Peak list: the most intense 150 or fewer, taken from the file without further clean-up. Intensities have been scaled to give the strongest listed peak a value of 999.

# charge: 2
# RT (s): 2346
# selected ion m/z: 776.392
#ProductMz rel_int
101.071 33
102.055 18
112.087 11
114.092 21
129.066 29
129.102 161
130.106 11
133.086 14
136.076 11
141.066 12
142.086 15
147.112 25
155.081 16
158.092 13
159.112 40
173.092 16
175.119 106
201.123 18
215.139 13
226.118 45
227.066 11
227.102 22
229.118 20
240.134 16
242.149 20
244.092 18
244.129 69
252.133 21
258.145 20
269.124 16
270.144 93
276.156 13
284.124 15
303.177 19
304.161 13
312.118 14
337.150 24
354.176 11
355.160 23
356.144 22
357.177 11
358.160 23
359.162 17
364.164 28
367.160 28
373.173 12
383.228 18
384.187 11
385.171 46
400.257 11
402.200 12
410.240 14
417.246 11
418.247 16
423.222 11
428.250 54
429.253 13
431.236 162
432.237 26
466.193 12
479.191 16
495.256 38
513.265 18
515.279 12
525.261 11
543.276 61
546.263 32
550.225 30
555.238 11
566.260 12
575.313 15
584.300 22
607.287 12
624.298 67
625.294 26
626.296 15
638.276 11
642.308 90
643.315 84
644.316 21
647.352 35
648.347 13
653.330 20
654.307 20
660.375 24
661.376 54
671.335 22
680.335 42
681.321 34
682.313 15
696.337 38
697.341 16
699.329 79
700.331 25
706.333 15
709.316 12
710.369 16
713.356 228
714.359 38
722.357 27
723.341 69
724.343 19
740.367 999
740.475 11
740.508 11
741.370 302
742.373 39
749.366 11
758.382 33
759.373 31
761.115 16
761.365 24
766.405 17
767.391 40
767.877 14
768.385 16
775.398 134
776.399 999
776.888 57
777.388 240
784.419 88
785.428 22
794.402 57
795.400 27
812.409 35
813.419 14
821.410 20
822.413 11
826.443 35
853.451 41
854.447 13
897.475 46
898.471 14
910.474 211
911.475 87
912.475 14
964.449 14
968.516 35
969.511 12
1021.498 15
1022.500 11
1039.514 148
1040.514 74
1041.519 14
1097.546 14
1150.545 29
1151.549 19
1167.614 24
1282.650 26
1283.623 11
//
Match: KEDLAGGSLEDYVR - 90%
Modifications: none
Formula: C66H106N18O25
Cleavages seen: 6 of 13
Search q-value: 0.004
Protein match: GTPase IMAP family member 6 (GIMAP6, Q6P9H5)
Residues: 165-178
Species: Homo sapiens
Measured neutral mass: 1550.769 Da
Interpreted peaks:
- 102.055: imm(E)
- 112.087: imm(R-NH3)
- 136.076: imm(Y)
- 158.092: y1-NH3
- 175.119: y1
- 240.134: b2-H2O
- 242.149: int LAG
- 258.145: b2
- 355.160: b3-H2O
- 356.144: b3-NH3
- 357.177: int DLAG
- 358.160: int EDL
- 373.173: b3
- 653.330: b7-H2O
- 654.307: b7-NH3
- 671.335: b7
- 681.321: y5
- 767.877: precursor-NH3++
- 768.385: precursor-NH3++ 13C
- 794.402: y6
- 795.400: y6 13C

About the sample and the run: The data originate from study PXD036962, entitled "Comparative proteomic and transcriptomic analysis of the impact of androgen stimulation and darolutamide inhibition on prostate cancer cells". The specimen is from Homo sapiens. The enzyme used for digestion was trypsin. Instrument: Q Exactive Plus, HCD.